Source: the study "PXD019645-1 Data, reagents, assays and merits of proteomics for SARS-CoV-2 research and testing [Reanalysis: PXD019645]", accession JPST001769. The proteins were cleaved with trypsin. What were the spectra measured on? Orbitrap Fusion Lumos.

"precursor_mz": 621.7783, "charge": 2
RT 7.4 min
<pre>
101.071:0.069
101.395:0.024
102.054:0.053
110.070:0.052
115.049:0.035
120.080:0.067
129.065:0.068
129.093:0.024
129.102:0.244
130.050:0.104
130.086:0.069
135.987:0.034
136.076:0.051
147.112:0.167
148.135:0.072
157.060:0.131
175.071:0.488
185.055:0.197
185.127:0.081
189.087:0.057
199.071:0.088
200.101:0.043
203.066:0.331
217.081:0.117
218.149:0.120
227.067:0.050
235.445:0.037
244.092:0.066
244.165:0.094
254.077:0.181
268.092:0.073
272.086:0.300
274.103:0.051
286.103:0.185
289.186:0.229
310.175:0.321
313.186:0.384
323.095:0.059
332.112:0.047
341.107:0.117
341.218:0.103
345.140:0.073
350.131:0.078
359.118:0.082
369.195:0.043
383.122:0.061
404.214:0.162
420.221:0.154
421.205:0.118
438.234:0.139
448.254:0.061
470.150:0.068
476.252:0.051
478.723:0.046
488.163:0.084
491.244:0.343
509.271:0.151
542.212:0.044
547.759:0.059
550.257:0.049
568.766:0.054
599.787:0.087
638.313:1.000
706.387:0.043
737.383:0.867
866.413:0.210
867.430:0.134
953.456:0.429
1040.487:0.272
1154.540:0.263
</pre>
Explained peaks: 147.112 y1 +K, 218.149 y2 +A, 289.186 y3 +A, 404.214 y4 +D, 491.244 y5 +S, 638.313 y6 +F, 737.383 y7 +V, 369.195 y7^2, 953.456 y9 +SE, 1040.487 y10 +S, 203.066 b2 +DS, 129.102 y1-H2O, 130.086 y1-NH3, 185.055 b2-H2O, 272.086 b3-H2O, 359.118 b4-H2O, 488.163 b5-H2O, 175.071 a2, 189.087 int SE-CO, 199.071 int SE-H2O, 217.081 int SE, 274.103 int SDA, 345.140 int SDAA, 102.054 Imm-E, 120.080 Imm-F
Likeliest peptide: DSSSEVFSDAAK
Posterior probability: 0.99
Elemental formula: C51H79N13O23
Calculated mass: 1241.5412 Da
Cleavages seen: 9 of 11
Measured neutral mass: 1241.542 Da